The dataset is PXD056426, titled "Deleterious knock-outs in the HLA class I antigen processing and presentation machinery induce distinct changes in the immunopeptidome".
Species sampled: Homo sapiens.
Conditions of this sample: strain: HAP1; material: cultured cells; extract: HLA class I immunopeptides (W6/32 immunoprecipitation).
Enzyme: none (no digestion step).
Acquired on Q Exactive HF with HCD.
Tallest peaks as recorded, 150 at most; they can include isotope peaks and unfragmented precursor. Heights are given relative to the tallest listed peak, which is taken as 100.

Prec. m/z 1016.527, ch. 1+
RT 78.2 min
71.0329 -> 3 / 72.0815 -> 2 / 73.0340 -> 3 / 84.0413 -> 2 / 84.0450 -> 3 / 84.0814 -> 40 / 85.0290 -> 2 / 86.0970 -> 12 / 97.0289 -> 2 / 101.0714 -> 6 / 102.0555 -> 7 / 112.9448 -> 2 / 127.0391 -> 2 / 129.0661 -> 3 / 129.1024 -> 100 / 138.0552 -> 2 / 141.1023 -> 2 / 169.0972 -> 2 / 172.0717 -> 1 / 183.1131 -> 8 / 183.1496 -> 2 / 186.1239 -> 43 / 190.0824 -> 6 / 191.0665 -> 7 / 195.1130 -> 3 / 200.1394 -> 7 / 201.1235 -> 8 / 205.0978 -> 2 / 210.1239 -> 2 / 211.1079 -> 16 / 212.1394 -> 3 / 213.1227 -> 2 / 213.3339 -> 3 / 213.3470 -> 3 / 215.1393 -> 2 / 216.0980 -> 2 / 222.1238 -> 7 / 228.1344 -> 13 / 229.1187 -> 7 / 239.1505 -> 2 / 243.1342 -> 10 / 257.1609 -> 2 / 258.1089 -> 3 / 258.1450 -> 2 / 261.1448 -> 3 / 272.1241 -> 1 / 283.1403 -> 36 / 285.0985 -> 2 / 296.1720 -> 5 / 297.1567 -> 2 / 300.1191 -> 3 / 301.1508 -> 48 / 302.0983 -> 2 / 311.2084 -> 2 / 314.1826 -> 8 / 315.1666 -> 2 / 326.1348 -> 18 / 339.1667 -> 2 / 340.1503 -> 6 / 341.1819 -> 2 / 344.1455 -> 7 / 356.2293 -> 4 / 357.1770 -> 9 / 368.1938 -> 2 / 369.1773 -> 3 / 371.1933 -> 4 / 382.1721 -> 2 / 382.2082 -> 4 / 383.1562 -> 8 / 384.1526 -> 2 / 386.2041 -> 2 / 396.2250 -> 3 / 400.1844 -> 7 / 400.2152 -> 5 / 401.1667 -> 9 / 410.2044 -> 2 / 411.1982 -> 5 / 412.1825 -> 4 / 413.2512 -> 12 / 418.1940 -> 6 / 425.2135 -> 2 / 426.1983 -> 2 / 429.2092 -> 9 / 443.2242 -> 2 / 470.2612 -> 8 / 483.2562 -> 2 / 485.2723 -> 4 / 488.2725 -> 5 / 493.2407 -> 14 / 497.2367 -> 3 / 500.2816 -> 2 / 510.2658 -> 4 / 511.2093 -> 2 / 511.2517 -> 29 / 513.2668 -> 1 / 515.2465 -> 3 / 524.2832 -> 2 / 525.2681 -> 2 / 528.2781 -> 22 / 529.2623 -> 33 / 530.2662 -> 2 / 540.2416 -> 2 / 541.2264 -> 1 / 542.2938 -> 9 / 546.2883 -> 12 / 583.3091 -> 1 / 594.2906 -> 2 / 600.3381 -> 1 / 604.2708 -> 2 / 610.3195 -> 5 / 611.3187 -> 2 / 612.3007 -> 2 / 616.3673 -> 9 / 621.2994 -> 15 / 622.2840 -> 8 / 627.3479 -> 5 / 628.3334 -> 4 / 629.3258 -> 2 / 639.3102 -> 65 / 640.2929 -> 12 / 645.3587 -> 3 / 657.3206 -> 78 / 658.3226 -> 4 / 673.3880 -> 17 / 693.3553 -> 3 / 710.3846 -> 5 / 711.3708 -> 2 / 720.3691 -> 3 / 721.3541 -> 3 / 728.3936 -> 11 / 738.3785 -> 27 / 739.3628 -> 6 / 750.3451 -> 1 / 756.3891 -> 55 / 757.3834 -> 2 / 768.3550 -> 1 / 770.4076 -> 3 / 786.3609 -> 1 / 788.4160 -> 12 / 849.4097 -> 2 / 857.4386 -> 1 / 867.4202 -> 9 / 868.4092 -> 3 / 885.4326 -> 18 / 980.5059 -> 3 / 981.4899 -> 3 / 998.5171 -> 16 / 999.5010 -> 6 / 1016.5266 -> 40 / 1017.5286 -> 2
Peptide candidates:
- EVDGKQVEL: near certain
Mods: none
Calculated monoisotopic mass: 1015.5186 Da
Matched intensity: 61%
Cleavages seen: 7 of 8
Neutral mass: 1015.520 Da
Stretches of unproven order: E1-V2
Peak assignments: 261.1448 y2, 488.2725 y4, 616.3673 y5, 673.3880 y6, 788.4160 y7, 229.1187 b2, 344.1455 b3, 401.1667 b4, 529.2623 b5, 657.3206 b6, 756.3891 b7, 885.4326 b8, 243.1342 y2-18, 470.2612 y4-18, 770.4076 y7-18, 383.1562 b4-18, 511.2517 b5-18, 639.3102 b6-18, 640.2929 b6-17, 738.3785 b7-18, 739.3628 b7-17, 867.4202 b8-18, 868.4092 b8-17, 102.0555 a1, 201.1235 a2, 629.3258 a6, 728.3936 a7, 857.4386 a8, 998.5171 parent-18, 999.5010 parent-17, 1016.5266 parent, 186.1239 int GK, 200.1394 int QV-28, 228.1344 int QV, 257.1609 int KQ, 272.1241 int VDG, 301.1508 int DGK, 314.1826 int GKQ, 339.1667 int QVE-18, 356.2293 int KQV, 357.1770 int QVE, 413.2512 int GKQV, 429.2092 int DGKQ, 485.2723 int KQVE, 72.0815 immonium V, 84.0450 immonium E-18, 84.0814 immonium K-17, 86.0970 immonium L/I, 101.0714 immonium Q, 530.2662 b5+i, 658.3226 b6+i, 1017.5286 parent+i